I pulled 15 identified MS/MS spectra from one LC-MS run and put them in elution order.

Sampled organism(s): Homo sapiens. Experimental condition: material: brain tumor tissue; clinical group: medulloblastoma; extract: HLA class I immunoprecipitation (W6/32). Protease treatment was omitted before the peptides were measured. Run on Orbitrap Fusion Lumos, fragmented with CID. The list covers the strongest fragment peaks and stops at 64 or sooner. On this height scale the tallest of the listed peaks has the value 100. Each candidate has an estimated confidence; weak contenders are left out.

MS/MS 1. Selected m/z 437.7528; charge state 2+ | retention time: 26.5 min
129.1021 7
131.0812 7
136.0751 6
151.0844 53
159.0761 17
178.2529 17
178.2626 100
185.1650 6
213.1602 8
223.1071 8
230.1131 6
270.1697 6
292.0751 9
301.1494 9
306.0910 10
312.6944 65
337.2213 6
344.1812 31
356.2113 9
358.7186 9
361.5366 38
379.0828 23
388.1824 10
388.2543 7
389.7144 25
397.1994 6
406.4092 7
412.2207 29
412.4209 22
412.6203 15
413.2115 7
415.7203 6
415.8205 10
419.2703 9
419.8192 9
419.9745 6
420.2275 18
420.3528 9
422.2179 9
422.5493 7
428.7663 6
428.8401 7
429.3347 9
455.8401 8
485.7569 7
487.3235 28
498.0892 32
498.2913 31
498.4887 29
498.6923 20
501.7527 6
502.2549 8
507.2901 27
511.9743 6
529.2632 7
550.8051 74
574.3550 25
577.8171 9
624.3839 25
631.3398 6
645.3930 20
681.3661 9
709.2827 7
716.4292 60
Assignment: SAAASGGLLK
Probability: 0.90
Could also be: none found
Error: -1.1 ppm | Observed mass: 873.491 Da | Stretches of unproven order: S1-A2, G6-K10
Explained peaks:
487.3235  y5
574.3550  y6
645.3930  y7
716.4292  y8
358.7186  y8²⁺
159.0761  b2
230.1131  b3
301.1494  b4
388.1824  b5
129.1021  y1-H2O
131.0812  a2

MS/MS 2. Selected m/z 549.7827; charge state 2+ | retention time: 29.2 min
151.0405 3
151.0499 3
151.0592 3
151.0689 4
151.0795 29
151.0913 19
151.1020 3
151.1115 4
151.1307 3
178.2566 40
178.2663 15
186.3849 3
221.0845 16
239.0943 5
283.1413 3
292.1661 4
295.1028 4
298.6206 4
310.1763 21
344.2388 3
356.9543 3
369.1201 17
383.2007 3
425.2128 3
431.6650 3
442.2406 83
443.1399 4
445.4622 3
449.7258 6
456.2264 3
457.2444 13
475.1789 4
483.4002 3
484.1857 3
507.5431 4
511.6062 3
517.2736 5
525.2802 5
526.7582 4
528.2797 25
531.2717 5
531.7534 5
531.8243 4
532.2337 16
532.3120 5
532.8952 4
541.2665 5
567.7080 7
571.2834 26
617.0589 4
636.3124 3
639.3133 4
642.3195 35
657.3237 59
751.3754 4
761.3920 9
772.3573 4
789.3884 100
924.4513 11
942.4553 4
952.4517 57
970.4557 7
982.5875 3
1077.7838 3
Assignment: RVADEAFYK
Probability: 0.99
Could also be: none found
Error: +0.3 ppm | Observed mass: 1097.551 Da | Stretches of unproven order: V2-A3
Explained peaks:
310.1763  y2
457.2444  y3
528.2797  y4
657.3237  y5
772.3573  y6
942.4553  y8
442.2406  b4
571.2834  b5
642.3195  b6
789.3884  b7
952.4517  b8
292.1661  y2-H2O
639.3133  y5-H2O
924.4513  y8-H2O
425.2128  b4-NH3
761.3920  a7
541.2665  precursor-NH3²⁺

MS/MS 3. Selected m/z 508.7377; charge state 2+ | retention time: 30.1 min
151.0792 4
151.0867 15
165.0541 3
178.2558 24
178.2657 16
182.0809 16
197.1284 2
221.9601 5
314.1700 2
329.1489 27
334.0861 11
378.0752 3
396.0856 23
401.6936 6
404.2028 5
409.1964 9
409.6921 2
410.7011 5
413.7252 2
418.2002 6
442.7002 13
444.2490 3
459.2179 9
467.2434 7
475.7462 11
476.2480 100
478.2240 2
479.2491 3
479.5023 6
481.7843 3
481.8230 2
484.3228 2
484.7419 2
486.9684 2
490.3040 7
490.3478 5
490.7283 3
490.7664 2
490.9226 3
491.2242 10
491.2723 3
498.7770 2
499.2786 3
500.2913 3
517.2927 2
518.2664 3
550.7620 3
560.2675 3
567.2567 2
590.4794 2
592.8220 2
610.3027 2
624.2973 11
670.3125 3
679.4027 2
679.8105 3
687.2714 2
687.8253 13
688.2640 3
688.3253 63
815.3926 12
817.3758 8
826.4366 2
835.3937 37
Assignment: NSKETGAFY
Probability: 0.99
Could also be: none found
Error: -0.2 ppm | Observed mass: 1015.461 Da | Stretches of unproven order: N1-S2, K3-E4, G6-A7
Explained peaks:
182.0809  y1
329.1489  y2
815.3926  y7
459.2179  b4
560.2675  b5
688.3253  b7
835.3937  b8
418.2002  b8²⁺
670.3125  b7-H2O
817.3758  b8-H2O
409.1964  b8-H2O²⁺

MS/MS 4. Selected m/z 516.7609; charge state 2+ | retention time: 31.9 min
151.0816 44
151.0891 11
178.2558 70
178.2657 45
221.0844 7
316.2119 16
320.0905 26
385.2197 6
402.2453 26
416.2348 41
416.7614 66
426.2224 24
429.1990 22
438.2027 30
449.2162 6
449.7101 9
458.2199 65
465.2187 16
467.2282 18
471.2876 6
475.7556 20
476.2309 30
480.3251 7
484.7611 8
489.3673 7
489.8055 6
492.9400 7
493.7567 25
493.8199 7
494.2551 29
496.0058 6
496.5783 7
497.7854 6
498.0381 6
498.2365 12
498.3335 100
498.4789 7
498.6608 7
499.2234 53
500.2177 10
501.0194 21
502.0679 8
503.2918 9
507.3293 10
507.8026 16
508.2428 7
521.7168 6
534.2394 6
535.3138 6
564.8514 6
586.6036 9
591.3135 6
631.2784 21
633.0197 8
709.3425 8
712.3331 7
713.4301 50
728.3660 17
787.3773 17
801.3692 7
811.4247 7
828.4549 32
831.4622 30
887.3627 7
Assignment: GM(ox)DPITRQV
Probability: 0.99
Could also be: none found
Error: +0.3 ppm | Observed mass: 1031.507 Da | Stretches of unproven order: G1-M2, P4-I5
Explained peaks:
402.2453  y3
503.2918  y4
713.4301  y6
828.4549  y7
320.0905  b3
631.2784  b6
787.3773  b7
458.2199  b8²⁺
385.2197  y3-NH3
811.4247  y7-NH3
449.2162  b8-H2O²⁺
449.7101  b8-NH3²⁺
484.7611  precursor-CH4SO²⁺
508.2428  precursor-NH3²⁺

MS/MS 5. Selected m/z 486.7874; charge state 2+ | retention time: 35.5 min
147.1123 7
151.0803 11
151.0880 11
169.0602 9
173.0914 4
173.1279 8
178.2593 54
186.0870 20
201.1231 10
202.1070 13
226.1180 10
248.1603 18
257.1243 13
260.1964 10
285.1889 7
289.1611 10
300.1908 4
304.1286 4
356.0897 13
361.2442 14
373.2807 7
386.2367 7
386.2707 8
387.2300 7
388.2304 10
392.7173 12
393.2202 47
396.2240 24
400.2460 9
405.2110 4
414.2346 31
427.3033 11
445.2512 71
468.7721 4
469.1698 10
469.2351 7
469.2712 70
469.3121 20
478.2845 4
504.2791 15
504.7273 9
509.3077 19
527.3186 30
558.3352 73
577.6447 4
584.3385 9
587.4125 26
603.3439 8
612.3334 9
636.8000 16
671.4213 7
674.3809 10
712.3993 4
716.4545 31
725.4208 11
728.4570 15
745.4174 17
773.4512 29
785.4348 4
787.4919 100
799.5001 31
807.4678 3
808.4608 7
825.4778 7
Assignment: GQAEIIITK
Probability: 0.99
Could also be: none found
Error: -5.0 ppm | Observed mass: 971.560 Da | Stretches of unproven order: G1-Q2
Explained peaks:
147.1123  y1
248.1603  y2
361.2442  y3
587.4125  y5
716.4545  y6
787.4919  y7
186.0870  b2
257.1243  b3
612.3334  b6
725.4208  b7
169.0602  b2-NH3
808.4608  b8-H2O
Further peaks fit a co-eluting peptide: ATAGIIGVNR, 2+, precursor 486.28. Ions: b2 173.0914, y2 289.1611, y3 388.2304, b5 414.2346, y4 445.2512, b6 527.3186, y5 558.3352, b7 584.3385, y6 671.4213

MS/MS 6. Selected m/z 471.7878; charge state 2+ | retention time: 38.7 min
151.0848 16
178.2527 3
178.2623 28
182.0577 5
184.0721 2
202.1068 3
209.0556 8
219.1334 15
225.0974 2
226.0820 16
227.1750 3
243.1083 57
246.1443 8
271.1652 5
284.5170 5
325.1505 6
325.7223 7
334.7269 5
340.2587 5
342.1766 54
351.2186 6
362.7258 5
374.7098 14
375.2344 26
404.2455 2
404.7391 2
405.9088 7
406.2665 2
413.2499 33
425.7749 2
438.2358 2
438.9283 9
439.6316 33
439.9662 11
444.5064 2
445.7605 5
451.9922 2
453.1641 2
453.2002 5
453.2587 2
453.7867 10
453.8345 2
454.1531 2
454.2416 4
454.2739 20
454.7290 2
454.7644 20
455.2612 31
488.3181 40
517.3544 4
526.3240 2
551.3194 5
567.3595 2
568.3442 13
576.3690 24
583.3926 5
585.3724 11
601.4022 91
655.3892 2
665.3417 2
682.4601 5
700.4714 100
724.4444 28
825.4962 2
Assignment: NQVILRTV
Probability: 0.99
Could also be: none found
Error: -5.1 ppm | Observed mass: 941.561 Da | Stretches of unproven order: N1-Q2
Explained peaks:
219.1334  y2
375.2344  y3
488.3181  y4
601.4022  y5
700.4714  y6
243.1083  b2
342.1766  b3
455.2612  b4
568.3442  b5
724.4444  b6
362.7258  b6²⁺
825.4962  b7
413.2499  b7²⁺
583.3926  y5-H2O
682.4601  y6-H2O
225.0974  b2-H2O
226.0820  b2-NH3
325.1505  b3-NH3
438.2358  b4-NH3
551.3194  b5-NH3
404.2455  b7-H2O²⁺
404.7391  b7-NH3²⁺
227.1750  internal IL

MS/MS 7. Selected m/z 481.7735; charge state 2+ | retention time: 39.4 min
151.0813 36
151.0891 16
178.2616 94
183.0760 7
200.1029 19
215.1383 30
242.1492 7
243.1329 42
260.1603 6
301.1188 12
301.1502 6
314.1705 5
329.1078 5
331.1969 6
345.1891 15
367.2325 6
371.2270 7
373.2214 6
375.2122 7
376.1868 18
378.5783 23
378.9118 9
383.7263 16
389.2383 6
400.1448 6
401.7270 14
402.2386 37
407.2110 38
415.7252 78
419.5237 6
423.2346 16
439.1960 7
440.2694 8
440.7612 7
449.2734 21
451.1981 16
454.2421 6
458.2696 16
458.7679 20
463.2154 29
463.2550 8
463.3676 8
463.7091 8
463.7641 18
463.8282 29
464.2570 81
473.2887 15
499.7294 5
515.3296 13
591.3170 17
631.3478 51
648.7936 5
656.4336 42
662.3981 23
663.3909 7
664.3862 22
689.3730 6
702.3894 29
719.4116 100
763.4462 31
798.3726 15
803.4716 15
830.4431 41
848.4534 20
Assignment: AQTFIQRV
Probability: 0.90
Could also be: none found
Error: -2.1 ppm | Observed mass: 961.532 Da | Stretches of unproven order: A1-Q2, I5-R7
Explained peaks:
515.3296  y4
662.3981  y5
763.4462  y6
200.1029  b2
301.1502  b3
423.2346  b7²⁺
373.2214  y6-H2O²⁺
183.0760  b2-NH3

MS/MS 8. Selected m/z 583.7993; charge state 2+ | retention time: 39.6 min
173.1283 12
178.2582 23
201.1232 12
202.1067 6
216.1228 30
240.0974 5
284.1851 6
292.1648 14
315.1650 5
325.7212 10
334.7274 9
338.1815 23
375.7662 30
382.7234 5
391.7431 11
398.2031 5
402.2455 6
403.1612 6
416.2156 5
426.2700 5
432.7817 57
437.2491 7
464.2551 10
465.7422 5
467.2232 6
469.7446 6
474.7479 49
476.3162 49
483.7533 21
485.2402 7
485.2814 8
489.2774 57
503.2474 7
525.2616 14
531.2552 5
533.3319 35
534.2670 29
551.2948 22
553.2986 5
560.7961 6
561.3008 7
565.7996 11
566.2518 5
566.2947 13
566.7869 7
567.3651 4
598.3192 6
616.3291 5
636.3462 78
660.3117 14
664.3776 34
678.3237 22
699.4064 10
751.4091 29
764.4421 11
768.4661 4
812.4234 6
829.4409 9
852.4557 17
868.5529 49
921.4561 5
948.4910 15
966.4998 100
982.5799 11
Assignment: (pyro)-QQYKFSRQV
Probability: 0.99
Could also be: none found
Error: -3.4 ppm | Observed mass: 1165.584 Da | Stretches of unproven order: Q1-Q2
Explained peaks:
402.2455  y3
489.2774  y4
636.3462  y5
764.4421  y6
382.7234  y6²⁺
464.2551  y7²⁺
240.0974  b2
403.1612  b3
531.2552  b4
678.3237  b5
921.4561  b7
525.2616  b8²⁺
660.3117  b5-H2O
Further peaks fit a co-eluting peptide: TVNTSLNVYR, 2+, precursor 583.81. Ions: b2 201.1232, b3 315.1650, y2 338.1815, b4 416.2156, y3 437.2491, b5 503.2474, y4 551.2948, b6 616.3291, y5 664.3776, y6 751.4091, b8 829.4409, y7 852.4557, y8 966.4998

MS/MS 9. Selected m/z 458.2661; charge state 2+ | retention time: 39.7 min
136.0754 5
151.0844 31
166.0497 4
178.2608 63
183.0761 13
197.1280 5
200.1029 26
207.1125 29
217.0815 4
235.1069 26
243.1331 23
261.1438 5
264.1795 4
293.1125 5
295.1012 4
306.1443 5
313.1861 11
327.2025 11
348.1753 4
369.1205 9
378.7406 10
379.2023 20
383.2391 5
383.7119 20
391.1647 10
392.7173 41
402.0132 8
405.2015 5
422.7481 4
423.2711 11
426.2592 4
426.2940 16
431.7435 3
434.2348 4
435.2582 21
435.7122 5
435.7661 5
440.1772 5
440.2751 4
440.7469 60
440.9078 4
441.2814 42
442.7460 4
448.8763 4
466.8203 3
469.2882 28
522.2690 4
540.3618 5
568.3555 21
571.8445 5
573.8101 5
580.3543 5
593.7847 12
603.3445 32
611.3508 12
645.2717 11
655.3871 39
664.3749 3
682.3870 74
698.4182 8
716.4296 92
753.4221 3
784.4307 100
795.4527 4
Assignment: AQLRVSEI
Probability: 0.99
Could also be: none found
Error: -1.0 ppm | Observed mass: 914.518 Da | Stretches of unproven order: none
Explained peaks:
261.1438  y2
348.1753  y3
603.3445  y5
716.4296  y6
422.7481  y7²⁺
200.1029  b2
313.1861  b3
469.2882  b4
568.3555  b5
655.3871  b6
784.4307  b7
392.7173  b7²⁺
243.1331  y2-H2O
698.4182  y6-H2O
183.0761  b2-NH3
383.7119  b7-H2O²⁺
540.3618  a5
217.0815  internal SE

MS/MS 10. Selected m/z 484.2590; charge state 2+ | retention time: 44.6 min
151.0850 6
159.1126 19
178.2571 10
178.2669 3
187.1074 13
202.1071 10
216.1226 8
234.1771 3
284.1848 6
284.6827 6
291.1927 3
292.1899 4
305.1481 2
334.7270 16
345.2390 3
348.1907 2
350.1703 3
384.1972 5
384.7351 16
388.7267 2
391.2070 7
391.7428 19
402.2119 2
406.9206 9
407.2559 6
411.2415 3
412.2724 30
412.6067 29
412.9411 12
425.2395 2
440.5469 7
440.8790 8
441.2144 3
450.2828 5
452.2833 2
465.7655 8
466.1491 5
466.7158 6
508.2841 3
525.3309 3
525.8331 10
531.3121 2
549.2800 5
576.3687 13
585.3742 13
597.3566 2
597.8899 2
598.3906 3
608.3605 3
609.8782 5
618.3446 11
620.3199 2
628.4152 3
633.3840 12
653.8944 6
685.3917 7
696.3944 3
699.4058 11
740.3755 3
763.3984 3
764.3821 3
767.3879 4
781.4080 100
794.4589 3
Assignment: SVYSDIVGK
Probability: 0.90
Could also be: none found
Error: +1.3 ppm | Observed mass: 966.503 Da | Stretches of unproven order: S1-V2, D5-V7, G8-K9
Explained peaks:
531.3121  y5
618.3446  y6
781.4080  y7
391.2070  y7²⁺
187.1074  b2
350.1703  b3
764.3821  b7
763.3984  y7-H2O
159.1126  a2

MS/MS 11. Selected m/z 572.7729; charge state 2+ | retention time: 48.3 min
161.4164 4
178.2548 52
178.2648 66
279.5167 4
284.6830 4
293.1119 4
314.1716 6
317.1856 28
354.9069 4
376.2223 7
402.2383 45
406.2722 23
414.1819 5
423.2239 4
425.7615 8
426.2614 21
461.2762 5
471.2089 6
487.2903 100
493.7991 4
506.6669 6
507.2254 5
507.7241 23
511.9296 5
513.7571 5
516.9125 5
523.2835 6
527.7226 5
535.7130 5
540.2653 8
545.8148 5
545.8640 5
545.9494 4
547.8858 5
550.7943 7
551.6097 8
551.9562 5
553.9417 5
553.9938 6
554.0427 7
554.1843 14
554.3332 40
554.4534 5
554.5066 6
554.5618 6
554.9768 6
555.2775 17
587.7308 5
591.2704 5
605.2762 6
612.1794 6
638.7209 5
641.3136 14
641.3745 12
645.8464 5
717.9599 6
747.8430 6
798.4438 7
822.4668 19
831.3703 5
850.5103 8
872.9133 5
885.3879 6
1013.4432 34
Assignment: VVDPETDEQL
Probability: 0.90
Could also be: none found
Error: +1.5 ppm | Observed mass: 1143.531 Da | Stretches of unproven order: V1-D3, P4-E5, D7-E8
Explained peaks:
605.2762  y5
831.3703  y7
314.1716  b3
540.2653  b5
641.3136  b6
885.3879  b8
1013.4432  b9

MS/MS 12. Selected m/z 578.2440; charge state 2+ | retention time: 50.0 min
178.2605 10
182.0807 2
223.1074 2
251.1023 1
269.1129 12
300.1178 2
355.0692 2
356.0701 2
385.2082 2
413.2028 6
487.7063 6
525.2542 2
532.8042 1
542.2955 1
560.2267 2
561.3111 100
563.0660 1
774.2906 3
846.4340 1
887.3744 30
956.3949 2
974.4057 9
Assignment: (pyro)-QEEQEFLSY
Probability: 0.90
Could also be: none found
Error: -2.9 ppm | Observed mass: 1154.473 Da | Stretches of unproven order: Q1-F6
Explained peaks:
182.0807  y1
269.1129  y2
774.2906  b6
887.3744  b7
974.4057  b8
251.1023  y2-H2O
956.3949  b8-H2O

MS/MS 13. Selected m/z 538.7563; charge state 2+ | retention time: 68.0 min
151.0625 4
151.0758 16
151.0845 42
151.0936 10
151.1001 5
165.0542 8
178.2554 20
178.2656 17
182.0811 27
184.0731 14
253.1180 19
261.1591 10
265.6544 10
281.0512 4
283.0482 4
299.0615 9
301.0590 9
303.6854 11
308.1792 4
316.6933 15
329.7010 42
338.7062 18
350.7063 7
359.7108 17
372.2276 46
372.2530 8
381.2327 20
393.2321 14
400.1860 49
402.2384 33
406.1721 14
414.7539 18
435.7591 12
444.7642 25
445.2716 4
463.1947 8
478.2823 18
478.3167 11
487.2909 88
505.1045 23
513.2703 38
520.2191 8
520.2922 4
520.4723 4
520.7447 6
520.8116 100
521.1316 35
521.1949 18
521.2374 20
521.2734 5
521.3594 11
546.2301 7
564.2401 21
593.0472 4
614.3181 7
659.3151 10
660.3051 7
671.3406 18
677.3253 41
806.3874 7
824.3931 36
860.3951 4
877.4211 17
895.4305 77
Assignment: AGYNGTIFAY
Probability: 0.99
Could also be: none found
Error: +0.5 ppm | Observed mass: 1075.498 Da | Stretches of unproven order: A1-N4
Explained peaks:
182.0811  y1
253.1180  y2
400.1860  y3
513.2703  y4
614.3181  y5
671.3406  y6
406.1721  b4
463.1947  b5
564.2401  b6
677.3253  b7
824.3931  b8
895.4305  b9
546.2301  b6-H2O
659.3151  b7-H2O
660.3051  b7-NH3
806.3874  b8-H2O
877.4211  b9-H2O

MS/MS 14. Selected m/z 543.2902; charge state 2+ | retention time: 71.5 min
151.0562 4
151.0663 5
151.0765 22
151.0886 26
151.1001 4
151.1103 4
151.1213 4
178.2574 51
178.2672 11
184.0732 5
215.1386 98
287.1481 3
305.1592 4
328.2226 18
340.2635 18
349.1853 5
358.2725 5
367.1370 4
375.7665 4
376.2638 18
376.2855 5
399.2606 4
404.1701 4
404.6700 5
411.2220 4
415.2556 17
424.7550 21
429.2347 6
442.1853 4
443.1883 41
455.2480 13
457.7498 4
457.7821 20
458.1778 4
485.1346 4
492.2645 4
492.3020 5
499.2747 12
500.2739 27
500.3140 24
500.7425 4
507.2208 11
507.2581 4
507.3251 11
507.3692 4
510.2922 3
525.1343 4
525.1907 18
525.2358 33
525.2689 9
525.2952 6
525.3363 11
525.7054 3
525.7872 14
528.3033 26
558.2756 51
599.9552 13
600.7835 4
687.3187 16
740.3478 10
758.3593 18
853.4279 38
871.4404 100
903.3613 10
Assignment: SVELEEALPV
Probability: 0.99
Could also be: none found
Error: +0.6 ppm | Observed mass: 1084.566 Da | Stretches of unproven order: S1-L4, P9-V10
Explained peaks:
215.1386  y2
328.2226  y3
399.2606  y4
528.3033  y5
429.2347  b4
558.2756  b5
687.3187  b6
758.3593  b7
871.4404  b8
510.2922  y5-H2O
411.2220  b4-H2O
740.3478  b7-H2O
853.4279  b8-H2O

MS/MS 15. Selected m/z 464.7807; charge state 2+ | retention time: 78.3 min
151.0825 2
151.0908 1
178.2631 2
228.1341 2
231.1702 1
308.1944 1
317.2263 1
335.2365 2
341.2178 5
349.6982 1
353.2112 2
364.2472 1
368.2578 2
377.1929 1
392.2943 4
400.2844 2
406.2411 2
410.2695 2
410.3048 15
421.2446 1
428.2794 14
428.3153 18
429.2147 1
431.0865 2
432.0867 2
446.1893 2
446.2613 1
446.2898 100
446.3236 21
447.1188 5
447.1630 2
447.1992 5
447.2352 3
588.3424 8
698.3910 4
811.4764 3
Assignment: VQIPIM(ox)LV
Probability: 0.90
Could also be: none found
Error: +0.6 ppm | Observed mass: 927.547 Da | Stretches of unproven order: V1-Q2, P4-M6
Explained peaks:
231.1702  y2
588.3424  y5
228.1341  b2
341.2178  b3
698.3910  b6
811.4764  b7
421.2446  b4-NH3